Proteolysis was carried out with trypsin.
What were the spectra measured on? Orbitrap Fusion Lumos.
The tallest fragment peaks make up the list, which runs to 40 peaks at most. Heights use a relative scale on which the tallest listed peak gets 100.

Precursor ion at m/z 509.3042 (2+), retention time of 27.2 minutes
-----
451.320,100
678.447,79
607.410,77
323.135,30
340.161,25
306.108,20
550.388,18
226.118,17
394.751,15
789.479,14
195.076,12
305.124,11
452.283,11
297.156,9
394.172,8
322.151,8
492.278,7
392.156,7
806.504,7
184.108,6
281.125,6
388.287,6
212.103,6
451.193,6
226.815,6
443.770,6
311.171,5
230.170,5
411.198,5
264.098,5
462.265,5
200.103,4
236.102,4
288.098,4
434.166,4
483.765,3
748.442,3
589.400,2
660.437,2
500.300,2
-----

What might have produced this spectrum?
NPQAGVK(tmtpro), 99%

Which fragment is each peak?
a2 184.108; b2-NH3 195.076; internal QA 200.103; b2 212.103; internal PQ 226.118; internal PQA 297.156; b3-H2O 322.151; b3-NH3 323.135; b3 340.161; b4-NH3 394.172; b4 411.198; y6-NH3^2+ 443.770; b5-NH3 451.193; y1 451.320; y6^2+ 452.283; prec-H2O^2+ 500.300; y2 550.388; y3-H2O 589.400; y3 607.410; y4-H2O 660.437; y4 678.447; y5-NH3 789.479; y5 806.504

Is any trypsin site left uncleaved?
Count: 0.

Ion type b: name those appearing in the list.
b2, b3 and b4.

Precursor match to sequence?
Taking 509.3042 as the calculated m/z, the error equals -0.1 ppm.

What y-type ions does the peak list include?
y1, y2, y3, y4, y5 and y6.